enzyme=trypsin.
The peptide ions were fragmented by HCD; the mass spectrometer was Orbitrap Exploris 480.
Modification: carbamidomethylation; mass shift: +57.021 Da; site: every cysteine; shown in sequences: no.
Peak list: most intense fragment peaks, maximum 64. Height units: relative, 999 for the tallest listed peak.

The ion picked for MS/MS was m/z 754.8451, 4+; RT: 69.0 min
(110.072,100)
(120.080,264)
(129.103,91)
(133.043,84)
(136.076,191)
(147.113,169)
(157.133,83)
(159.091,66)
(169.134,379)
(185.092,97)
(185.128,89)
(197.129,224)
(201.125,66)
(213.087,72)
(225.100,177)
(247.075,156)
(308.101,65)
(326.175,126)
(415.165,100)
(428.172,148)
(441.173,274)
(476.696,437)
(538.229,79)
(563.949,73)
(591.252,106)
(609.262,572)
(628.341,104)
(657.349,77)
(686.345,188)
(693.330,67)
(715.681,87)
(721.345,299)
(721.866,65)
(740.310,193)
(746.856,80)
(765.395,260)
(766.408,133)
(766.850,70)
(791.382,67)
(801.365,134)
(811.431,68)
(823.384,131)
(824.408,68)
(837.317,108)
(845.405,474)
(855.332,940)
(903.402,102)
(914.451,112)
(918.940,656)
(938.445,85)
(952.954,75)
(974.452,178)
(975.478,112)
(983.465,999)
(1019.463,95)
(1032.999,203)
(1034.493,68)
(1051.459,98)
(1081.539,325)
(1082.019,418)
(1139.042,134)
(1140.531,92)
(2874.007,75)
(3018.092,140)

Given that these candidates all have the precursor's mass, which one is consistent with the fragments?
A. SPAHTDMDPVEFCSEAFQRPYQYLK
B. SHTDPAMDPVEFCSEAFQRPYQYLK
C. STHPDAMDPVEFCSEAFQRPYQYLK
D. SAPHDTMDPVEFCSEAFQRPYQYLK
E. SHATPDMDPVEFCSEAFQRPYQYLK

SHTDPAMDPVEFCSEAFQRPYQYLK, choice B. b and y ions that find a matching peak: 20 for A, 22 for B, 20 for C, 19 for D and 20 for E.

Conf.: secure, 99%
Annotation: {"147.113": "y1+", "811.431": "y6+", "657.349": "y10++", "721.866": "y11++", "765.395": "y12++", "845.405": "y13++", "563.949": "y13+++", "918.940": "y14++", "983.465": "y15++", "1032.999": "y16++", "1081.539": "y17++", "721.345": "y17+++", "1139.042": "y18++", "225.100": "b2+", "441.173": "b4+", "538.229": "b5+", "609.262": "b6+", "740.310": "b7+", "855.332": "b8+", "428.172": "b8++", "476.696": "b9++", "1051.459": "b10+", "129.103": "y1-H2O+", "974.452": "y15-H2O++", "591.252": "b6-H2O+", "837.317": "b8-H2O+", "169.134": "internal PV-CO", "185.092": "internal DP-CO", "197.129": "internal PV", "213.087": "internal DP", "247.075": "internal MD", "326.175": "internal PVE", "415.165": "internal DPAM", "110.072": "H immonium", "120.080": "F immonium", "133.043": "C(cam) immonium", "136.076": "Y immonium"}